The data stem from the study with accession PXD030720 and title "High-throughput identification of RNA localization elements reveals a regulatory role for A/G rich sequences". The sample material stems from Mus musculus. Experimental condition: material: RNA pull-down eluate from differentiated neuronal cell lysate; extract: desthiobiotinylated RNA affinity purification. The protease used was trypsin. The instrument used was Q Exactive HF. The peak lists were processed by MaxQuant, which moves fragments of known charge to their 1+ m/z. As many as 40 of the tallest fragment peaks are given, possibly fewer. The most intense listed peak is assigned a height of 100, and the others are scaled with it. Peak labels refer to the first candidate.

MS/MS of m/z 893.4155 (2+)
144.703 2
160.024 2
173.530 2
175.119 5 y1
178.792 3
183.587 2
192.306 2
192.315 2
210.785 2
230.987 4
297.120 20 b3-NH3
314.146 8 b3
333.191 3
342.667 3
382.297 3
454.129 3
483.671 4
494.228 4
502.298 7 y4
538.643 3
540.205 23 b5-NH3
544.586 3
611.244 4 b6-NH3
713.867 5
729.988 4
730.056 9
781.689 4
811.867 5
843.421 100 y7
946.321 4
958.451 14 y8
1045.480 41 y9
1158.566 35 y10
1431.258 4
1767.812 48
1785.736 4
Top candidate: QGQQDALSDPEDVLDR
Confidence in the match: fairly high, 90%
Modified residues: none | Molecular formula: C72H116N22O31 | Theoretical neutral mass: 1784.8177 Da | Error: -0.7 ppm | Explained intensity: 65% | Cleavages seen: 7 of 15 | Stretches of unproven order: Q1-Q3, Q4-A6, P10-D12, V13-D15